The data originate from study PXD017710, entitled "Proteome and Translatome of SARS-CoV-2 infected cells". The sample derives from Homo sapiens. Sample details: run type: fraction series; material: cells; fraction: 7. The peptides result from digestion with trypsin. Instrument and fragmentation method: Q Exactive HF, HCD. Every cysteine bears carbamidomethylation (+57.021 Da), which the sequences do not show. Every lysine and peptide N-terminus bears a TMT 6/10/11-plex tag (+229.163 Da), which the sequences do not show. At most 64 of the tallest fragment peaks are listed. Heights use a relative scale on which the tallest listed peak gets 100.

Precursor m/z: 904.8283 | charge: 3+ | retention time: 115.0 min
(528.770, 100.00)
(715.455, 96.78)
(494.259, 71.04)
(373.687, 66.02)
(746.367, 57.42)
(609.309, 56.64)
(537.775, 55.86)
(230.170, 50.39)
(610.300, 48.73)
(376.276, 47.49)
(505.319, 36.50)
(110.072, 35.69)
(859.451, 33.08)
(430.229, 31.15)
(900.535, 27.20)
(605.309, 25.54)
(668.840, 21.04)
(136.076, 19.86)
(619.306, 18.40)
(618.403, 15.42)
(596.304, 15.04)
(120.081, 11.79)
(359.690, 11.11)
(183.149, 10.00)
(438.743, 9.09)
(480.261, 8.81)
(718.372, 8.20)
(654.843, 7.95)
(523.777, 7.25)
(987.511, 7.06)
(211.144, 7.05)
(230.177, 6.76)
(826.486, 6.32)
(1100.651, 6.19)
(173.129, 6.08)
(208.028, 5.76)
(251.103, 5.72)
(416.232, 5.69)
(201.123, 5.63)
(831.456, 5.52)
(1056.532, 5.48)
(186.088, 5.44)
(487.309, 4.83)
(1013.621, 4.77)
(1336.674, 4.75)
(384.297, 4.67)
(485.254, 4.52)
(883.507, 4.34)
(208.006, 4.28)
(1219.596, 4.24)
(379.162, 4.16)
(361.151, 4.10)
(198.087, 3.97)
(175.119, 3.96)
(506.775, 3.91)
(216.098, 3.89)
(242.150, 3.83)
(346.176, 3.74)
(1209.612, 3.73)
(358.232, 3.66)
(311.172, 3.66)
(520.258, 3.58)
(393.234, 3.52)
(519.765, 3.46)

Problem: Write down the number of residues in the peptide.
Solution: The peptide has 19 residues.

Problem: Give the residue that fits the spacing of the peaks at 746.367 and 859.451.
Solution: Difference 113.084, in line with leucine or isoleucine (L/I) (residue mass 113.084).

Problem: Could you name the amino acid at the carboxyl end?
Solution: Residue: lysine (K).

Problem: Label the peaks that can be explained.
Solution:
y1 +K: 376.28
y2 +E: 505.32
y3 +L: 618.40
y4 +P: 715.46
y4 2+: 358.23
y6 +GQ: 900.54
y7 +L: 1013.62
y8 +S: 1100.65
b1 +Y: 393.23
b3 +TD: 609.31
b4 +H: 746.37
b4 2+: 373.69
b5 +L: 859.45
b5 2+: 430.23
b6 +Q: 987.51
b6 2+: 494.26
b7 2+ +S: 537.78
b8 2+ +Y: 619.31
b9 +V: 1336.67
b9 2+: 668.84
y2-H2O: 487.31
y5-NH3: 826.49
y6-NH3: 883.51
b6-H2O 2+: 485.25
b7-H2O: 1056.53
b7-H2O 2+: 528.77
b8-H2O: 1219.60
b8-H2O 2+: 610.30
a4: 718.37
a5: 831.46
internal SL-CO: 173.13
internal PL-CO: 183.15
internal GQ: 186.09
internal QS-H2O: 198.09
internal SL: 201.12
internal PL: 211.14
internal QS: 216.10
internal LQ: 242.15
internal SY: 251.10
internal QSY-H2O: 361.15
internal QSY: 379.16
H immonium: 110.07
Y immonium: 136.08
intact tag: 230.17

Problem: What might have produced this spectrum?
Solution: YTDHLQSYVIYSLGQPLEK
ID confidence: 0.99

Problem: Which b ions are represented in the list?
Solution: b1, b3, b4, b5, b6, b7, b8 and b9.

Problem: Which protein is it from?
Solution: Exocyst complex component 1 (EXOC1, Q9NV70), residues 759 to 777.

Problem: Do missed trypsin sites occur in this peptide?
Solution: None present.

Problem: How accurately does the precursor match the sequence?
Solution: theoretical_mz=904.8265; error=+2.0 ppm.